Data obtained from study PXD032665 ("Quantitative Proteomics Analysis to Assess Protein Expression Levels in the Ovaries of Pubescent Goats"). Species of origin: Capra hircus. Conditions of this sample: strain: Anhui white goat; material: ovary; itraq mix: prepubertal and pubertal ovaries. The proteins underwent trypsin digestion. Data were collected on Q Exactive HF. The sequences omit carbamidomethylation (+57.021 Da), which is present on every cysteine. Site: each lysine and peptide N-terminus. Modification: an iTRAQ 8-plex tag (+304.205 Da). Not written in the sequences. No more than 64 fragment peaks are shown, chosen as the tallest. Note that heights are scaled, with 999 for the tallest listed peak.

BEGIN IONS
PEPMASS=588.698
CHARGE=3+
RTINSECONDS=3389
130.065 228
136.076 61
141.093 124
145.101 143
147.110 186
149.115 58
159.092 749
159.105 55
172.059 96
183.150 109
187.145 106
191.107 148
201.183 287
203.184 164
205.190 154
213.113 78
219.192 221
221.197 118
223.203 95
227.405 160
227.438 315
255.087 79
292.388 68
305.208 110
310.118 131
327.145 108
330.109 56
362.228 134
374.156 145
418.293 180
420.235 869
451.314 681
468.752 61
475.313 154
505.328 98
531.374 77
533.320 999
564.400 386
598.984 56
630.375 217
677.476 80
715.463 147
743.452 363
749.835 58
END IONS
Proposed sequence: DIPIWGTLIK
Posterior probability: 0.99
Runners-up: none found
Modifications: only the fixed ones; Formula: C70[13C]14H138N18[15N]2O20; Calculated mass: 1763.0807 Da; Explained intensity: 53%; Bonds covered: 7 of 9; Measured neutral mass: 1763.072 Da
What each peak is: y1 at 451.314 | y2 at 564.400 | y3 at 677.476 | b1 at 420.235 | b2 at 533.320 | b3 at 630.375 | b4 at 743.452 | a2 at 505.328 | a4 at 715.463 | imm W at 159.092 | intact tag at 305.208